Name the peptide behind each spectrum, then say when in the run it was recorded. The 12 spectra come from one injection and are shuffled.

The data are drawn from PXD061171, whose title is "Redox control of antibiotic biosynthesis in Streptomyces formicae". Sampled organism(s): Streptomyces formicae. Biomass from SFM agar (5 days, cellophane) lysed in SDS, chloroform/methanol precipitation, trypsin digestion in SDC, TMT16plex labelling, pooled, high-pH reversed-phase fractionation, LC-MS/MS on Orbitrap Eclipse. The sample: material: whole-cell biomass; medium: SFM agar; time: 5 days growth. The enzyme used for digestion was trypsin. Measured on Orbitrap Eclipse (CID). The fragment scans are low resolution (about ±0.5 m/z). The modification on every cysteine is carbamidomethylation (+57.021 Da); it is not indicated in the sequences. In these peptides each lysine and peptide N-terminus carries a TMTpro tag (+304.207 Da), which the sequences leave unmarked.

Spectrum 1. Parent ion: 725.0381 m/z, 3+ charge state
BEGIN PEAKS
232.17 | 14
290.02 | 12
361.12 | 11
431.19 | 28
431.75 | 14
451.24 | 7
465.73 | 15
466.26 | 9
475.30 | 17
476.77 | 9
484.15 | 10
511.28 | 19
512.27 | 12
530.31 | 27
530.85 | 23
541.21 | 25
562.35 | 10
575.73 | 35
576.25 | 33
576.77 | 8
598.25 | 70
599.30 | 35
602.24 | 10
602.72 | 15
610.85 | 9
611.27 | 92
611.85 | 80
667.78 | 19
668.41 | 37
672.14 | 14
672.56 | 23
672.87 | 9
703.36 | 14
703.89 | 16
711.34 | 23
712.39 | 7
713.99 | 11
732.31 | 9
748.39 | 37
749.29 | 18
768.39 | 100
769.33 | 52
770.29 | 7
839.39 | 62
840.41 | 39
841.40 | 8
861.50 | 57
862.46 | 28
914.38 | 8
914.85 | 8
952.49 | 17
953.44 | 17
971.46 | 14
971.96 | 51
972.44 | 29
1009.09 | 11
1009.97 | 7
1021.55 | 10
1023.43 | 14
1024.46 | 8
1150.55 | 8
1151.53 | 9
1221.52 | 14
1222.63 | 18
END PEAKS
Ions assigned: y2 +GR = 232.17, y4 +HD = 484.15, y5 +G = 541.21, y6 +G = 598.25, y7 +L = 711.34, y8 +G = 768.39, y9 +A = 839.39, y10 +L = 952.49, y10(2+) = 476.77, y11 +A = 1023.43, b2 +GI = 475.30, b3 +S = 562.35, b5 +AD = 748.39, b6 +L = 861.50, b7 +C = 1021.55, b8 +E = 1150.55, b8(2+) = 575.73, b9 +A = 1221.52, b9(2+) = 611.27, b10(2+) +L = 667.78, b11(2+) +A = 703.36, b17(2+) = 971.96, b9-H2O(2+) = 602.24, y6 iso1 = 599.30, y7 iso1 = 712.39, b5 iso1 = 749.29, y8 iso1 = 769.33, y9 iso1 = 840.41, b6 iso1 = 862.46, y11 iso1 = 1024.46
Candidate peptides:
  GISADLCEALAGLGGHDGR: 0.99
RT: 88.7 min

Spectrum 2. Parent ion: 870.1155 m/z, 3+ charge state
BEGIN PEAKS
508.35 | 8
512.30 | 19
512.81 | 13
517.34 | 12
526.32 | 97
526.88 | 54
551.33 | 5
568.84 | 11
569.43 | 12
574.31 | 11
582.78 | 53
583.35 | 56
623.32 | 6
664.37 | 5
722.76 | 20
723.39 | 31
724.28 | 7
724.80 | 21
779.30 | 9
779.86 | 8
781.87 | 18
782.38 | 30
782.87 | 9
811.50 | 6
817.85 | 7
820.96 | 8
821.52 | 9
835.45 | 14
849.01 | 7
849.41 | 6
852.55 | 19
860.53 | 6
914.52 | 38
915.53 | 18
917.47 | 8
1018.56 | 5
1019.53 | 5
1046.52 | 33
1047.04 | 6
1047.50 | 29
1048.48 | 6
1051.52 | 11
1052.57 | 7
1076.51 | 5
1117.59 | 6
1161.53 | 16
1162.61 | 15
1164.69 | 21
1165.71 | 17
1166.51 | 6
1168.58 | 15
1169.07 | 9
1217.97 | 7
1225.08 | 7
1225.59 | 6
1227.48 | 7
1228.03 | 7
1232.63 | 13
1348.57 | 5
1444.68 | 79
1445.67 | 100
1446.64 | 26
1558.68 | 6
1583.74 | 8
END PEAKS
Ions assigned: y8 = 860.53, y10 +GE = 1046.52, y11 +D = 1161.53, y13 +PW = 1444.68, y13(2+) = 722.76, y14(2+) +L = 779.30, b2 +LV = 517.34, b3 +G = 574.31, b7 = 914.52, b8 +H = 1051.52, b8(2+) = 526.32, b9 +L = 1164.69, b9(2+) = 582.78, b11(2+) +PW = 724.80, b12(2+) +D = 782.38, b20(2+) = 1168.58, b7 iso1 = 915.53, b8 iso1 = 1052.57, y11 iso1 = 1162.61, b9 iso1 = 1165.71
Candidate peptides:
  LVGPGGEHLPWDGESAGELEVR: 0.99
RT: 80.3 min

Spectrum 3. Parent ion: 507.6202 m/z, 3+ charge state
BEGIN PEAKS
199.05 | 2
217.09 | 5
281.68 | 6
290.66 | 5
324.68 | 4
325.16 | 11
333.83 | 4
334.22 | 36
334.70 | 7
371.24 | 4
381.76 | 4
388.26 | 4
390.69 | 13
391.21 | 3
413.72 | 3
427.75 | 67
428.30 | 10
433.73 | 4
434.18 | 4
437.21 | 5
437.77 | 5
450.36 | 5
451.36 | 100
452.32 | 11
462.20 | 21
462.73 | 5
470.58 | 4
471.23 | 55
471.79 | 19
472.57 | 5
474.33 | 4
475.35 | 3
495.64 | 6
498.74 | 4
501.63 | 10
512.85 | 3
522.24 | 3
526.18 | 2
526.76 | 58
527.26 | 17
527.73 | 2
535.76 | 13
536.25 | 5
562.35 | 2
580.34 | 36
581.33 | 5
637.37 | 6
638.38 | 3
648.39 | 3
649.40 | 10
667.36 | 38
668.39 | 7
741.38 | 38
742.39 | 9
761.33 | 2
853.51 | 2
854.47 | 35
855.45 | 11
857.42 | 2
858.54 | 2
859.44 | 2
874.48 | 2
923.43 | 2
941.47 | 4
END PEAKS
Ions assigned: y1 +K = 451.36, y2 +E = 580.34, y3 +S = 667.36, y3(2+) = 334.22, y4(2+) +I = 390.69, b4 = 741.38, b4(2+) = 371.24, b5 +I = 854.47, b5(2+) = 427.75, b6 +S = 941.47, b6(2+) = 471.23, b7(2+) +E = 535.76, y2-H2O = 562.35, y3-H2O = 649.40, b6-H2O(2+) = 462.20, b7-H2O(2+) = 526.76, parent-H2O(3+) = 501.63, y1 iso1 = 452.32, y2 iso1 = 581.33, y3 iso1 = 668.39, b4 iso1 = 742.39, b5 iso1 = 855.45
Candidate peptides:
  SYGEISEK: 0.99
RT: 54.9 min

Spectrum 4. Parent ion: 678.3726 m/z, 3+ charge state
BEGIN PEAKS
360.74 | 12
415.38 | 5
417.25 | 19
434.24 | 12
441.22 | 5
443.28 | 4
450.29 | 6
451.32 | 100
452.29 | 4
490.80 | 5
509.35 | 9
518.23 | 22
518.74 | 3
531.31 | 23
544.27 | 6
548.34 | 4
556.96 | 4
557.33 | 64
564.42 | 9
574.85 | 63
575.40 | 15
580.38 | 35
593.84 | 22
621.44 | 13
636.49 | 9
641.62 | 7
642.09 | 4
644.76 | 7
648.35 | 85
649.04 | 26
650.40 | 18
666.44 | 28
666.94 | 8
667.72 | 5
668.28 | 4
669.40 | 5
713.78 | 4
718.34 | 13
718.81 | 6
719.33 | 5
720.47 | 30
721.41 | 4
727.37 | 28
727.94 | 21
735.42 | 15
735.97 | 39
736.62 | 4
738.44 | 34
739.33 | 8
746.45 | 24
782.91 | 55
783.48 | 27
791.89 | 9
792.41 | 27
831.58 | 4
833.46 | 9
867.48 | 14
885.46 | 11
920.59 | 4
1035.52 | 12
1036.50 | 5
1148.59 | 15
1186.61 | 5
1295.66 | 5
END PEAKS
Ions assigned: y1 +K = 451.32, y2 +E = 580.38, y4 +GT = 738.44, y5 +F = 885.46, y5(2+) = 443.28, y7(2+) +DL = 557.33, y9(2+) +AS = 636.49, b1 +E = 434.24, b5 = 833.46, b5(2+) = 417.25, b6 +S = 920.59, b7 +D = 1035.52, b7(2+) = 518.23, b8 +L = 1148.59, b8(2+) = 574.85, b9 +F = 1295.66, b9(2+) = 648.35, b11(2+) +GT = 727.37, y4-H2O = 720.47, y5-H2O = 867.48, y6-H2O(2+) = 490.80, y7-H2O(2+) = 548.34, b7-H2O(2+) = 509.35, b11-H2O(2+) = 718.34, b12-H2O(2+) = 782.91, a3 = 621.44, y1 iso1 = 452.29, y4 iso1 = 739.33, b7 iso1 = 1036.50
Candidate peptides:
  ESQLASDLFGTEK: 0.99
RT: 81.9 min

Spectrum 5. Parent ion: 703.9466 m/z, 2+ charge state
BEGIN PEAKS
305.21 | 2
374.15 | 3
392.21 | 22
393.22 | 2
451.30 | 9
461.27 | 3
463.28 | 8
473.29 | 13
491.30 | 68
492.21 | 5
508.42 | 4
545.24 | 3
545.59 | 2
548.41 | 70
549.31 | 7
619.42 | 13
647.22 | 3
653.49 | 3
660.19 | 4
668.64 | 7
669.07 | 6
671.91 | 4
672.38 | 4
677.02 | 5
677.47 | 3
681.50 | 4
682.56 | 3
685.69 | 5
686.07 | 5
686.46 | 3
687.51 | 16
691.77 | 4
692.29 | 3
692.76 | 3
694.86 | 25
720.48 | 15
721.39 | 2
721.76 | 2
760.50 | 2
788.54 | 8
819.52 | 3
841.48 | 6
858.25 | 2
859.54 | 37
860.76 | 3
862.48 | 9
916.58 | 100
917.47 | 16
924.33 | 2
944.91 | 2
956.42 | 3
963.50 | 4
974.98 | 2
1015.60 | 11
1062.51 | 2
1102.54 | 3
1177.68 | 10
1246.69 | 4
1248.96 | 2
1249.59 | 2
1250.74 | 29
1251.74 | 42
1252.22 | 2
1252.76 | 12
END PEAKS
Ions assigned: y1 +K = 451.30, y2 +P = 548.41, y3 +A = 619.42, y4 +T = 720.48, y5 +V = 819.52, y6 +P = 916.58, y7 +V = 1015.60, y7(2+) = 508.42, b1 +S = 392.21, b2 +V = 491.30, b4 +PV = 687.51, b5 +T = 788.54, b6 +A = 859.54, b2-H2O = 473.29, b6-H2O = 841.48, a2 = 463.28, a5 = 760.50, parent-H2O(2+) = 694.86, b1 iso1 = 393.22, b2 iso1 = 492.21, y2 iso1 = 549.31, y4 iso1 = 721.39, y6 iso1 = 917.47
Candidate peptides:
  SVPVTAPK: 0.99
RT: 55.9 min

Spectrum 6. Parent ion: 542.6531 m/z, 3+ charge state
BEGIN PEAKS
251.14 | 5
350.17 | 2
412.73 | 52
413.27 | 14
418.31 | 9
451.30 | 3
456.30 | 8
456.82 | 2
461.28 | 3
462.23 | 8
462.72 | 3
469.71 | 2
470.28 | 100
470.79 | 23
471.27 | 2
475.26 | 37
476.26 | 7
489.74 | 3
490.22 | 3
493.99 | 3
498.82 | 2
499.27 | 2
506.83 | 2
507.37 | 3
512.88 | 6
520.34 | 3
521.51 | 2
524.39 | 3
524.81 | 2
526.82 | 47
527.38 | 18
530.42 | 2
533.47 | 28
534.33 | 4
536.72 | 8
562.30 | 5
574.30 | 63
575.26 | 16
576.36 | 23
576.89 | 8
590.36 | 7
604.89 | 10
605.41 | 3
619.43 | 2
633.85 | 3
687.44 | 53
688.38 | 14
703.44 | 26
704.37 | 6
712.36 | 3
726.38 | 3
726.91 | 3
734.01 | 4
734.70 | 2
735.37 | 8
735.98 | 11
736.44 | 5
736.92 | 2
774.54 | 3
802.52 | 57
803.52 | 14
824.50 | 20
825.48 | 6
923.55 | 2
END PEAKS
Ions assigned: y4 = 475.26, y5 +V = 574.30, y6 +L = 687.44, y7 +H = 824.50, y7(2+) = 412.73, y8 +V = 923.55, b2 +ID = 533.47, b3 +G = 590.36, b4 +L = 703.44, b5 +V = 802.52, b6(2+) +H = 470.28, b7(2+) +L = 526.82, b8(2+) +V = 576.36, b1 or y3 = 418.31, y11(2+) or b9(2+) = 604.89, parent-H2O(3+) = 536.72, y4 iso1 = 476.26, b2 iso1 = 534.33, y5 iso1 = 575.26, y6 iso1 = 688.38, b4 iso1 = 704.37, b5 iso1 = 803.52, y7 iso1 = 825.48
Candidate peptides:
  IDGLVHLVGGWR: 0.99
RT: 85.8 min

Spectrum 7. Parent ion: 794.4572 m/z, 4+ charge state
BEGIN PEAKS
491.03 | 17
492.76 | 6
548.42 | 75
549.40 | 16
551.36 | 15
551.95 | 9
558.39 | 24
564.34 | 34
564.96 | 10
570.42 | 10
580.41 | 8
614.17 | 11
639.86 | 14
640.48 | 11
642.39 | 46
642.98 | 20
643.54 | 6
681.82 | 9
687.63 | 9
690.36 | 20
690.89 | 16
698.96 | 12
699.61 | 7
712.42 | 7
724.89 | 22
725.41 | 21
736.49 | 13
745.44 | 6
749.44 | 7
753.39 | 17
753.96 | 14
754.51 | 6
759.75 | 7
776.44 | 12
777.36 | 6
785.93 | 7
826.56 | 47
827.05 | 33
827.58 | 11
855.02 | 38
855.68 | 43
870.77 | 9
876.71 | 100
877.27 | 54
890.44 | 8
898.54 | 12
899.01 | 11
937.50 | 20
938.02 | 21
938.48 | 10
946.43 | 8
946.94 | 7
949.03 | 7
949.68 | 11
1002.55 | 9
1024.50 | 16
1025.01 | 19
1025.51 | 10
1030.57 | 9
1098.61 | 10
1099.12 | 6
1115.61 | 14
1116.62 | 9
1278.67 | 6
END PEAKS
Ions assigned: y2 +PK = 548.42, y3(2+) +K = 491.03, y4(2+) +F = 564.34, y5(2+) +V = 614.17, y6(2+) +G = 642.39, y7(2+) +L = 698.96, y8(2+) +T = 749.44, y10(2+) +PG = 826.56, y11(2+) +G = 855.02, y12(2+) +S = 898.54, y13(2+) +T = 949.03, y14(2+) +Y = 1030.57, y14(3+) = 687.63, b6 = 1002.55, b7 +I = 1115.61, b8 +Y = 1278.67, b15(2+) = 946.43, b17(2+) +GV = 1025.01, b11-H2O(2+) = 753.39, b15-H2O(2+) = 937.50, y2 iso1 = 549.40, b7 iso1 = 1116.62
Candidate peptides:
  NVSFSYIYTSGPGTLGVFKPK: 0.99
RT: 92.1 min

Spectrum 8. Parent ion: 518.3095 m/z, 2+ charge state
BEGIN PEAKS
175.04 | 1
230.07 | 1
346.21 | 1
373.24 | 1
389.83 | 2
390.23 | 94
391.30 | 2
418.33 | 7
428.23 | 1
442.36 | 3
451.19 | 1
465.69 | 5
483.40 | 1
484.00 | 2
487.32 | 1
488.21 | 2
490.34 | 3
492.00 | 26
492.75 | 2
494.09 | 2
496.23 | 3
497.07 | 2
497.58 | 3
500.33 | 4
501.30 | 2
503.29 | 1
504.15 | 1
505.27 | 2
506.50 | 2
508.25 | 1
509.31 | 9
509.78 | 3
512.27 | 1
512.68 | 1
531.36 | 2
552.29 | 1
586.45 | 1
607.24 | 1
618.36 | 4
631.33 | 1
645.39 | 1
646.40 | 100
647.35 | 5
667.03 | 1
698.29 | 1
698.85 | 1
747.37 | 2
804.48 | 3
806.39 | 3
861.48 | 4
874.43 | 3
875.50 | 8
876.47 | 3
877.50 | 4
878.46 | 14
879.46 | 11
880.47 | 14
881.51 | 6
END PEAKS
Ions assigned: y4 = 390.23, y5 +D = 505.27, b1 +I = 418.33, b2 +L = 531.36, b3 +D = 646.40, b4 +T = 747.37, b5 +G = 804.48, b6 +G = 861.48, parent-H2O(2+) = 509.31, y4 iso1 = 391.30, b3 iso1 = 647.35
Candidate peptides:
  ILDTGGR: 0.99
RT: 54.8 min

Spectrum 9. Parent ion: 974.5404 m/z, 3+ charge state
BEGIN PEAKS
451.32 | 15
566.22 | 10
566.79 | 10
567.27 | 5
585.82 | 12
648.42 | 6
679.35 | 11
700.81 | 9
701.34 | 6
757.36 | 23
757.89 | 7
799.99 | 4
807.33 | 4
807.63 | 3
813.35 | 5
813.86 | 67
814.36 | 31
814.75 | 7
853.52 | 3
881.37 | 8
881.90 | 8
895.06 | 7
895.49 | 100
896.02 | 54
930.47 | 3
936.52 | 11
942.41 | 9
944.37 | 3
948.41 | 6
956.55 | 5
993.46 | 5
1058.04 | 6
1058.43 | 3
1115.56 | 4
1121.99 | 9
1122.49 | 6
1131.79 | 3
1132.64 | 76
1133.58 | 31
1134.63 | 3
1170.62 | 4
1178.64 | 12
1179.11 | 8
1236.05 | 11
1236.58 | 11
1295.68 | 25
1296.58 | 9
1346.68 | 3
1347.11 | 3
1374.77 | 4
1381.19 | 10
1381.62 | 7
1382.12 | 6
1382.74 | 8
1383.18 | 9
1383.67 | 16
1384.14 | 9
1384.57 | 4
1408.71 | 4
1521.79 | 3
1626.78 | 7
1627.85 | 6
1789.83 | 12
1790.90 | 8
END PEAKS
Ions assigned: y1 +K = 451.32, y2 +D = 566.22, y3 +L = 679.35, y4 +Q = 807.33, y5 +E = 936.52, y7 +PV = 1132.64, y7(2+) = 566.79, y8 +Y = 1295.68, y8(2+) = 648.42, y9 +L = 1408.71, y10 +L = 1521.79, b5 = 1170.62, b5(2+) = 585.82, b7(2+) +TE = 700.81, b8(2+) +L = 757.36, b9 +L = 1626.78, b9(2+) = 813.86, b10 +Y = 1789.83, b10(2+) = 895.49, b12(2+) +PV = 993.46, b13(2+) +E = 1058.04, b14(2+) +Q = 1121.99, b15(2+) +L = 1178.64, b16(2+) +D = 1236.58, y7-NH3 = 1115.56, b7-H2O = 1382.74, b7-NH3 = 1383.67, y7 iso1 = 1133.58, y8 iso1 = 1296.58, b9 iso1 = 1627.85, b10 iso1 = 1790.90
Candidate peptides:
  TGCKDTELLYPVEQLDK: 0.99
RT: 80.4 min

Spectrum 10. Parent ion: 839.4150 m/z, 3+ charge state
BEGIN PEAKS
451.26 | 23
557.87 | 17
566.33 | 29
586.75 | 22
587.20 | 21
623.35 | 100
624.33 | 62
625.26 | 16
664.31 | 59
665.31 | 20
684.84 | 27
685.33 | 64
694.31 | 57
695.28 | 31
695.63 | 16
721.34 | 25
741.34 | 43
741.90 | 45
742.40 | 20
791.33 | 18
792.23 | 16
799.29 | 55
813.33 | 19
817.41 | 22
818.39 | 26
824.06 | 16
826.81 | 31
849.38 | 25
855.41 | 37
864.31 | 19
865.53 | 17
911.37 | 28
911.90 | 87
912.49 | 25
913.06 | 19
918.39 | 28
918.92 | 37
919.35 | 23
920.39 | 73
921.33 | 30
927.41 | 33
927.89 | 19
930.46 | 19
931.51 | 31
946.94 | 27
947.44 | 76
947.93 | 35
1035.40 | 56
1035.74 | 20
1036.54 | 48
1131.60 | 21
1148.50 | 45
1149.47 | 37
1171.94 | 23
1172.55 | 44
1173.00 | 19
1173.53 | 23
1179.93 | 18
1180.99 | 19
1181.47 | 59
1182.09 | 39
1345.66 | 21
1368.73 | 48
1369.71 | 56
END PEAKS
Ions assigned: y7 = 721.34, y8 +Q = 849.38, y10 +HW = 1172.55, y10(2+) = 586.75, y12 +PV = 1368.73, y12(2+) = 685.33, y14(2+) +PM = 799.29, b5 = 920.39, b7 +PM = 1148.50, b10(2+) +PVH = 741.34, b18(2+) = 1171.94, y6 or b3 = 664.31, y16(2+) or b13(2+) = 927.41, b5 iso1 = 921.33, b7 iso1 = 1149.47
Candidate peptides:
  DEDQQPMPVHWQGFSLAAR: 0.99
RT: 78.6 min

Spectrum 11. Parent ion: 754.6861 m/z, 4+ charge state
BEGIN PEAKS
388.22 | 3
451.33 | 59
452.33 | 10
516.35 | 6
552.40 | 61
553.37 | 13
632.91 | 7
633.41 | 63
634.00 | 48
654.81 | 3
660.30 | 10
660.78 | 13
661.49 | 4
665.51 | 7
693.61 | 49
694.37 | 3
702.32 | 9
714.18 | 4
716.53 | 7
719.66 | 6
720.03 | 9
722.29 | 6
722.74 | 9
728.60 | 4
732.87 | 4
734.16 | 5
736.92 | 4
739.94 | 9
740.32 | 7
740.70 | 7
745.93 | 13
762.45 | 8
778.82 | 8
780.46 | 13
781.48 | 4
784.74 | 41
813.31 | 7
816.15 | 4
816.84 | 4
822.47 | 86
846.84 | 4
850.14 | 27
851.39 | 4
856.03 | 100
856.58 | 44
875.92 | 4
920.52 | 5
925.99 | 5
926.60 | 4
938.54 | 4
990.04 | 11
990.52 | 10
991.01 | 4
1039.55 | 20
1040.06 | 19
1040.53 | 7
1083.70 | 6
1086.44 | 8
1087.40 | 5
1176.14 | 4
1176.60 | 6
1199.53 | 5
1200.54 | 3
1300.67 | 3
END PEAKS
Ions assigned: y1 +K = 451.33, y2 +T = 552.40, y3 +L = 665.51, y4 +D = 780.46, y6 +SA = 938.54, b7(2+) = 633.41, b13(2+) = 925.99, b15(2+) +GA = 990.04, b16(2+) +V = 1039.55, b19(2+) +SAD = 1176.14, y6-H2O = 920.52, y1 iso1 = 452.33, y2 iso1 = 553.37, y4 iso1 = 781.48
Candidate peptides:
  AATITAKPTGDNTGAVSADLTK: 0.99
RT: 64.4 min

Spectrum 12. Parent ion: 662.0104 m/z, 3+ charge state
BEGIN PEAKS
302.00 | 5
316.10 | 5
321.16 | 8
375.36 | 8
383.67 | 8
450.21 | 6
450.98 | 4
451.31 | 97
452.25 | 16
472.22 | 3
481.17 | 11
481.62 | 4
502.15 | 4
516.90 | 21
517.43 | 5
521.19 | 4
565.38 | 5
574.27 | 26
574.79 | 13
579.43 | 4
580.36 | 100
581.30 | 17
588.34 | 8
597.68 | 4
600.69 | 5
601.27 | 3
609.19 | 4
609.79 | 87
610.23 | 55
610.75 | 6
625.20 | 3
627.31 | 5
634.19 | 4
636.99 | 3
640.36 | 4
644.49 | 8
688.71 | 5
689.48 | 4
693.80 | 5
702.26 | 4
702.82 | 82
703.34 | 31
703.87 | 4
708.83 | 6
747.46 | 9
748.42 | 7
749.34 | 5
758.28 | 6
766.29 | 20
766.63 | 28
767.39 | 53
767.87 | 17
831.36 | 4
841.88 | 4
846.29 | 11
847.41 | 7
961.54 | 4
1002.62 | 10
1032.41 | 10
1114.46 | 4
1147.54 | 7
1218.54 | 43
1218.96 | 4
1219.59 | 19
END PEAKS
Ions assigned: y1 +K = 451.31, y2 +E = 580.36, y3 +W = 766.63, b2 +DT = 521.19, b4 +PE = 747.46, b5 +V = 846.29, b6 +D = 961.54, b6(2+) = 481.17, b7 +A = 1032.41, b7(2+) = 516.90, b8 +D = 1147.54, b8(2+) = 574.27, b9 +A = 1218.54, b9(2+) = 609.79, b10(2+) +W = 702.82, b11(2+) +E = 767.39, y1 iso1 = 452.25, y2 iso1 = 581.30, b5 iso1 = 847.41
Candidate peptides:
  DTPEVDADAWEK: 0.99
RT: 66.4 min